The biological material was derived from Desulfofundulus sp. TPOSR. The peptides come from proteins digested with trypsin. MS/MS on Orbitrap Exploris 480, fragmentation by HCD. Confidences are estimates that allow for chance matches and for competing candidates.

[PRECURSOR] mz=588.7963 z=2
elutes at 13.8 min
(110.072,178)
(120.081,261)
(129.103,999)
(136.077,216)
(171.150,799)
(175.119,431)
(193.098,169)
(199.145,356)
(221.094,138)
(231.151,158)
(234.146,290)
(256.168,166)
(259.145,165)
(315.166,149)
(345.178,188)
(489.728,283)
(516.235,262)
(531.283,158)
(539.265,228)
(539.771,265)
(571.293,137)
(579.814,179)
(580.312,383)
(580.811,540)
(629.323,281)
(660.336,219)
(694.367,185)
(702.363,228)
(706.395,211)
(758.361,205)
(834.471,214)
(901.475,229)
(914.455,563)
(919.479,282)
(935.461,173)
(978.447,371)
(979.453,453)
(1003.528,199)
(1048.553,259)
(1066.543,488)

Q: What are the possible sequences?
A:
* VVGYEIHM[Oxidation]GR (almost certain)

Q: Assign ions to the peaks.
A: 110.072 immonium H, 136.077 immonium Y, 171.150 a2, 175.119 y1, 199.145 b2, 256.168 b3, 315.166 y5^2, 489.728 y8^2, 516.235 y4, 539.265 y9^2, 539.771 y9^2+i, 629.323 y5, 694.367 y6-CH4SO, 758.361 y6, 914.455 y8-CH4SO, 978.447 y8, 979.453 y8+i

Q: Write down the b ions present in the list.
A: b2 and b3.

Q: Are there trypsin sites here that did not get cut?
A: Zero.

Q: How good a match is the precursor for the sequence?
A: The theoretical value, m/z 588.7951, yields a relative error of +2.0 ppm.